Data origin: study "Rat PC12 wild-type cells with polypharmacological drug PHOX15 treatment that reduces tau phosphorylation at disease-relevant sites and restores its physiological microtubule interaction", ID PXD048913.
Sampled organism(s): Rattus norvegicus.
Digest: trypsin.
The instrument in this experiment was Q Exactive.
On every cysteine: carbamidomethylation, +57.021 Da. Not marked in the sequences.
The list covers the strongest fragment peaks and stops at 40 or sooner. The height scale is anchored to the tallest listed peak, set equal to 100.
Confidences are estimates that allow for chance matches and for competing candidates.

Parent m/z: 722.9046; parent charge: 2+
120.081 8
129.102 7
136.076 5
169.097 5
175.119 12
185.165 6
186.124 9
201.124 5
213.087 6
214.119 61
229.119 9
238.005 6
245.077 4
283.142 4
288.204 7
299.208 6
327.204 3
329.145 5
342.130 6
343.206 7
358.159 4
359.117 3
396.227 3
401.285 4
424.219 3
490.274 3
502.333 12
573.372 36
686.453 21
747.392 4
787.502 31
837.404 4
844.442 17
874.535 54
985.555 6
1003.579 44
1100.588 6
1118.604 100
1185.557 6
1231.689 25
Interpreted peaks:
175.119 → y1
288.204 → y2
401.285 → y3
502.333 → y4
573.372 → y5
686.453 → y6
787.502 → y7
874.535 → y8
1003.579 → y9
1118.604 → y10
1231.689 → y11
214.119 → b3
327.204 → b4
1100.588 → y10-H2O
424.219 → b5-H2O
186.124 → a3
299.208 → a4
201.124 → int. LD-CO
229.119 → int. LD
245.077 → int. DE
358.159 → int. LDE
Best candidate: GGVLDESTIATILR 99%
Mods: none
Calculated mass: 1443.7933 Da
Precursor mass error: +0.9 ppm
Matched intensity: 81%
Backbone bonds with an ion: 11 of 13
From protein: Serine/threonine-protein kinase OSR1 (Oxsr1, A0A8I5ZNK2)
Residues: 115-128
Observed mass: 1443.795 Da
Order taken from the database: G1-V3